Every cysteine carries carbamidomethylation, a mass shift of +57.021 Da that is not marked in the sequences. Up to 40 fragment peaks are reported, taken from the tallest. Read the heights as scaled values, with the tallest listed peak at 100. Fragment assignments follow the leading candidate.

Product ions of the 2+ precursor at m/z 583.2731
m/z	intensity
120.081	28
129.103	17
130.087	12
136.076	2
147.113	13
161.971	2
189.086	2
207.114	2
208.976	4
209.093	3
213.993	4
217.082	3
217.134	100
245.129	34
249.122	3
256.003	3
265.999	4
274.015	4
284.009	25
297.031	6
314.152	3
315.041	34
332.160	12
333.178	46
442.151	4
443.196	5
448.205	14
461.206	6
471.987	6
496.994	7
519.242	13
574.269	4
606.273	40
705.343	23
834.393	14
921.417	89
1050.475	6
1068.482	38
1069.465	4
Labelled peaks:
- 120.08: imm. F
- 129.10: y(1)-H2O
- 130.09: y(1)-NH3
- 147.11: y(1)
- 189.09: SE-CO internal
- 217.08: SE internal
- 217.13: a(2)
- 245.13: b(2)
- 314.15: b(3)-H2O
- 332.16: b(3)
- 333.18: y(3)
- 443.20: b(4)-H2O
- 448.21: y(4)
- 461.21: b(4)
- 519.24: y(5)
- 574.27: parent-H2O^2
- 606.27: y(6)
- 705.34: y(7)
- 834.39: y(8)
- 921.42: y(9)
- 1050.48: y(10)-H2O
- 1068.48: y(10)
Putative peptide: PFSEVSADGEK 99%
Modified residues: none
Elemental formula: C50H76N12O20
Share of listed intensity explained: 82%
Order taken from the database: G9-E10

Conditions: The origin of the sample is Homo sapiens. The fragmentation method was HCD.